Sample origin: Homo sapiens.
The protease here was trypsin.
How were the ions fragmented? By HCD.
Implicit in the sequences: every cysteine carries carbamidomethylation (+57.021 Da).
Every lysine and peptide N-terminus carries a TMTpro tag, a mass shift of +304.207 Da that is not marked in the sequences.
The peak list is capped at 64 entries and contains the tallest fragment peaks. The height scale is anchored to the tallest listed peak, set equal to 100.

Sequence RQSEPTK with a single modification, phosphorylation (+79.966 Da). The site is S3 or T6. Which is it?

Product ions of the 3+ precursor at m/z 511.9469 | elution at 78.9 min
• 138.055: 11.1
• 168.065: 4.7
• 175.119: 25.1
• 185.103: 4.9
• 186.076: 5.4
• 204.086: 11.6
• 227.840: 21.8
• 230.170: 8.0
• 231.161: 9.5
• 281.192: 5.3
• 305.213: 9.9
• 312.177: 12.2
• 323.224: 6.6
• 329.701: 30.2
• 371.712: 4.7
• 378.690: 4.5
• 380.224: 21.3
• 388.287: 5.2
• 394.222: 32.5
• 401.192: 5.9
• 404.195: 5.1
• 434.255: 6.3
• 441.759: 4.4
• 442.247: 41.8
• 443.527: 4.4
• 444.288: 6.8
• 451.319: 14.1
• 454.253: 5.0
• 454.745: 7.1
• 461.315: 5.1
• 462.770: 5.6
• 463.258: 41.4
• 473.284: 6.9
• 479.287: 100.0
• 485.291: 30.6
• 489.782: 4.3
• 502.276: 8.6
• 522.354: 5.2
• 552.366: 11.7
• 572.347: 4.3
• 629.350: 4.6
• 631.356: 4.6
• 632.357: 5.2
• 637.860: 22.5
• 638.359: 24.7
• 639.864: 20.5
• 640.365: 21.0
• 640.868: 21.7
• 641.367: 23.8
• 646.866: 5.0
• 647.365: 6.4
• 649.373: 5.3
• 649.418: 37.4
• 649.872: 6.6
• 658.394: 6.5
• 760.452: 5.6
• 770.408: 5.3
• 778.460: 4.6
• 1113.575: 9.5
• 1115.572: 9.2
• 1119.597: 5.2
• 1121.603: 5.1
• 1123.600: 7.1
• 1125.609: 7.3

Modified at S3: RQS[Phospho]EPTK. Fits S3, not T6: y2 at 552.366, y3 at 649.418 and y4 at 778.460.

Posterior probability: 99%
What each peak is: 231.16 = b1 2+, 305.21 = cleaved tag, 329.70 = b3-H3PO4 2+, 378.69 = b3 2+, 394.22 = b4-H3PO4 2+, 451.32 = y1, 461.32 = b1, 479.29 = parent-H3PO4 3+, 552.37 = y2, 572.35 = b2-NH3, 649.42 = y3, 658.39 = b3-H3PO4, 760.45 = y4-H2O, 778.46 = y4